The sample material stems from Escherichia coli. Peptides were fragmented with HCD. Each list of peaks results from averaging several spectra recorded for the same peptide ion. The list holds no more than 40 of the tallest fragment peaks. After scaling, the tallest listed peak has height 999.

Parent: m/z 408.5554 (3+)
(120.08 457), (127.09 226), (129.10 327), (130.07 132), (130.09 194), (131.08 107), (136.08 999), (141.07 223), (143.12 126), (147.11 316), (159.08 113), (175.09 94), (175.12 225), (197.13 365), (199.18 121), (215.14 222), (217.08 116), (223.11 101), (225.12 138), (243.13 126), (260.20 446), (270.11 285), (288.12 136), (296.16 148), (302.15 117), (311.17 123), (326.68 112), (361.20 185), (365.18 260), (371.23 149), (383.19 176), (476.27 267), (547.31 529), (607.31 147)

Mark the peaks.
{"147.11": "y1", "260.20": "y2", "476.27": "y4", "547.31": "y5", "243.13": "b2", "129.10": "y1-H2O", "130.09": "y1-NH3", "371.23": "y3-H2O", "225.12": "b2-H2O", "296.16": "b3-H2O", "383.19": "b4-H2O", "215.14": "a2", "131.08": "internal AS-CO", "141.07": "internal AS-H2O", "159.08": "internal AS", "217.08": "internal SE", "270.11": "internal ASE-H2O", "288.12": "internal ASE", "136.08": "immonium Y"}

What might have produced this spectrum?
EIASYLASELK
Match probability: 99%
Lower-ranked matches: nothing close

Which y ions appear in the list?
y1, y2, y4 and y5.

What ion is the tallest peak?
The peak at m/z 136.08 is immonium Y: the immonium ion of tyrosine.